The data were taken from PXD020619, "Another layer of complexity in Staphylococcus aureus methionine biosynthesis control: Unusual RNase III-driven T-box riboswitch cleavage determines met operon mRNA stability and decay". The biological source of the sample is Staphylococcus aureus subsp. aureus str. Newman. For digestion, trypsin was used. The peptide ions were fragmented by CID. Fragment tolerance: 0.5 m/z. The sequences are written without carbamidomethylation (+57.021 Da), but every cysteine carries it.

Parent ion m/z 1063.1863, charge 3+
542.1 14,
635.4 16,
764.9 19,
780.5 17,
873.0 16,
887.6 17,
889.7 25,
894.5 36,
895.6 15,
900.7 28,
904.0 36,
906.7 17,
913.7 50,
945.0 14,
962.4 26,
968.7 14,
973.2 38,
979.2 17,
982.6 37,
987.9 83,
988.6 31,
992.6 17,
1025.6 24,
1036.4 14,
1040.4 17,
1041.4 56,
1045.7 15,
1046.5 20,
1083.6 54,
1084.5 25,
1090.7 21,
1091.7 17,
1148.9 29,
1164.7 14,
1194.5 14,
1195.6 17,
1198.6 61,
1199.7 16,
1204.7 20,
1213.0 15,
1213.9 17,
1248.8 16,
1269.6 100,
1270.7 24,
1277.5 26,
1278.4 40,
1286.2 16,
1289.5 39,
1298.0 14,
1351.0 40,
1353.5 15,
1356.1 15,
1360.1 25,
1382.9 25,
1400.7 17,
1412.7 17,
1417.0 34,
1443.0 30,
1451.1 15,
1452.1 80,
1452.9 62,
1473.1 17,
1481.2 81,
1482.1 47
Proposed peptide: LIEDYMQDVK[Label:13C(6)15N(2)]GDENFIADGLSFEQMK[Label:13C(6)15N(2)]K[Label:13C(6)15N(2)] (90%)
Formula: C121[13C]18H215N27[15N]6O47S2; Monoisotopic mass: 3186.5316 Da; Error: +1.7 ppm; Intensity explained: 41%; Protein's organism: Staphylococcus aureus
Matched peaks: 913.7 is y7+, 1083.6 is y9+, 1198.6 is y10+, 1269.6 is y11+, 635.4 is y11++, 1382.9 is y12+, 973.2 is y17++, 1041.4 is y18++, 1090.7 is y19++, 1277.5 is y22++, 906.7 is y23+++, 1417.0 is y24++, 1481.2 is y25++, 987.9 is y25+++, 894.5 is b15-H2O++, 1084.5 is y9+ M+1, 1199.7 is y10+ M+1, 1270.7 is y11+ M+1